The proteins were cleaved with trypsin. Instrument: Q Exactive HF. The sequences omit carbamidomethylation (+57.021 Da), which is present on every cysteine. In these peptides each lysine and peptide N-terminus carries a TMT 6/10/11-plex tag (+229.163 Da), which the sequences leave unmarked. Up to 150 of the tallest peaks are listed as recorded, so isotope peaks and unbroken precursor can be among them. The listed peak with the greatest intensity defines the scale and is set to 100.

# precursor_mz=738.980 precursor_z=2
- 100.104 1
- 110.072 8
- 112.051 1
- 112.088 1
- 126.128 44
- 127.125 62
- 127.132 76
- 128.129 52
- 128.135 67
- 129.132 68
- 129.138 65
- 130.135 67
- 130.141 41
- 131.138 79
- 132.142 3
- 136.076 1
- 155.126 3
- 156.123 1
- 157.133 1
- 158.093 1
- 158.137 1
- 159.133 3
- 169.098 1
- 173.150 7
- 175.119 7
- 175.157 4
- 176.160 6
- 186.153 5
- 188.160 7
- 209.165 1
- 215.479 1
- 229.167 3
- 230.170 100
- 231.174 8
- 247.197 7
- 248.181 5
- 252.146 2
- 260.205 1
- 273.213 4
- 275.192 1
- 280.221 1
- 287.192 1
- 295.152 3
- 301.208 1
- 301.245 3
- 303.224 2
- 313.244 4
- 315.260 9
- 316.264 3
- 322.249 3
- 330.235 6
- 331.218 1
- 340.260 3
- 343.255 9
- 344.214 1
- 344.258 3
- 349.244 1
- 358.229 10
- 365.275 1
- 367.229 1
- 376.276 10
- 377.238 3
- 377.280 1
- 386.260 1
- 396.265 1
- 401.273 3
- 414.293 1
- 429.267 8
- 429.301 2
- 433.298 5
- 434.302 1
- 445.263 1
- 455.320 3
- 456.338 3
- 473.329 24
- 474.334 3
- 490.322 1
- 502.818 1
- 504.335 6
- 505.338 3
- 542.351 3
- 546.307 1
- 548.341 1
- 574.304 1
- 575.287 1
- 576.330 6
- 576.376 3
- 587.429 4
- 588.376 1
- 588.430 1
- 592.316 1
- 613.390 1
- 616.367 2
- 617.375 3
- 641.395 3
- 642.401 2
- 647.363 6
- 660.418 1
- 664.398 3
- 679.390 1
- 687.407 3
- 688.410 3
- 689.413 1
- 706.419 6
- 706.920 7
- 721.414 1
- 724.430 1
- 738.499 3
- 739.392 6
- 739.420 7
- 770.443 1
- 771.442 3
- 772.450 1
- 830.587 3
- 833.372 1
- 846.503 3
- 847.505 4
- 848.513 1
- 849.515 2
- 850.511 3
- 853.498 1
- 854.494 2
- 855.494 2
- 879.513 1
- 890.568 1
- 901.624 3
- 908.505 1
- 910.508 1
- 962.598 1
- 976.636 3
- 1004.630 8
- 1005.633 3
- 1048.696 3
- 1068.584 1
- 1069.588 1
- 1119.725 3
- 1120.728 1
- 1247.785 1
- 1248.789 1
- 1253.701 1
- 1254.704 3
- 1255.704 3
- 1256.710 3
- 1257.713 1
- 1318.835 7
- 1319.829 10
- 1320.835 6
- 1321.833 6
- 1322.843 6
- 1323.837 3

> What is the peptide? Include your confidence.
QAFAKPK (prob. 0.99)

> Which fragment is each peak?
230.170 is whole tag; 131.138 is reporter; 127.132 is reporter; 129.132 is reporter; 130.135 is reporter; 128.135 is reporter; 129.138 is reporter; 127.125 is reporter; 128.129 is reporter; 126.128 is reporter; 130.141 is reporter; 473.329 is y(2); 376.276 is y(1); 358.229 is b(1); 1004.630 is b(5); 231.174 is whole tag isotope; 429.267 is b(2); 330.235 is a(1); 576.330 is b(3); 976.636 is a(5); 474.334 is y(2) isotope; 1119.725 is y(6); 830.587 is y(3); 1005.633 is b(5) isotope; 401.273 is a(2); 1048.696 is y(5); 132.142 is reporter isotope; 901.624 is y(4); 455.320 is y(2)-H2O; 548.341 is a(3); 377.280 is y(1) isotope; 502.818 is b(5) 2+; 1120.728 is y(6) isotope

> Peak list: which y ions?
y1, y2, y3, y4, y5 and y6.

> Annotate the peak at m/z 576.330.
m/z 576.330 is labelled b(3), which refers to the first 3 residues (QAF), charge 1+.